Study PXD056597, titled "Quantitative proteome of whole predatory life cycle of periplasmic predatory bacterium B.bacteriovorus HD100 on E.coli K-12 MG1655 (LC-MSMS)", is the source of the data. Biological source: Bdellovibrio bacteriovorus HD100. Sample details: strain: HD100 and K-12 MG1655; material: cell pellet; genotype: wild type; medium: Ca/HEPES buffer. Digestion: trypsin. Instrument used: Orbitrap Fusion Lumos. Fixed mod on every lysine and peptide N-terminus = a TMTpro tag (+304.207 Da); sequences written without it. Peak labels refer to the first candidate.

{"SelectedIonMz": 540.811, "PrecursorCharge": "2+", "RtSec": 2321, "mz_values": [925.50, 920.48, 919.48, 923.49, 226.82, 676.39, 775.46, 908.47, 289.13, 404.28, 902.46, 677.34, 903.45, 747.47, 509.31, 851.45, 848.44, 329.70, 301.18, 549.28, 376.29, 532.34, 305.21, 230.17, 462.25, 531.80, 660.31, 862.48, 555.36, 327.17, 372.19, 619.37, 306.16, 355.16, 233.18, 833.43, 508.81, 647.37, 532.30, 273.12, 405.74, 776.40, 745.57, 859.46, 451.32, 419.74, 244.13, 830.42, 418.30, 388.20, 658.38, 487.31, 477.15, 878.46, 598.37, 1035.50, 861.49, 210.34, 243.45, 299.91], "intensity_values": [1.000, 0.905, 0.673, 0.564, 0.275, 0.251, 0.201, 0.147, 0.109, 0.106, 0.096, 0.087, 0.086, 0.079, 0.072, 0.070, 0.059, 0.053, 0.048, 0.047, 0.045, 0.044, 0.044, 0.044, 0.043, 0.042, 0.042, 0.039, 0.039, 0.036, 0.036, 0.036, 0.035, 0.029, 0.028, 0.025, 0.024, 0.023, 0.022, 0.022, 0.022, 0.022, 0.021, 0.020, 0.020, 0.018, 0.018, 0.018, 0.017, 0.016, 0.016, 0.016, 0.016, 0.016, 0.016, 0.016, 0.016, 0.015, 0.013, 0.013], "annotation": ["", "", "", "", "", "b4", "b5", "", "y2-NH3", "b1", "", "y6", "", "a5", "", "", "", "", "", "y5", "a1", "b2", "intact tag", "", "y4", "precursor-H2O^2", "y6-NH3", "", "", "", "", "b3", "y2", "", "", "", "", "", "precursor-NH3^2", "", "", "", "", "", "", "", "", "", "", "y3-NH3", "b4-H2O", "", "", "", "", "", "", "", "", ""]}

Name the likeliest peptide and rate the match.
VQSGVMR
How sure: 0.99

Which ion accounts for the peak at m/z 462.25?
The signal at m/z 462.25 corresponds to y4, namely the last 4 residues (GVMR), charge 1+.

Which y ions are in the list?
y2, y4, y5 and y6.

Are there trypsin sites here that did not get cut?
No.

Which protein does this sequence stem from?
FHA domain-containing protein (Bd0472, Q6MQJ4), residues 72 to 78.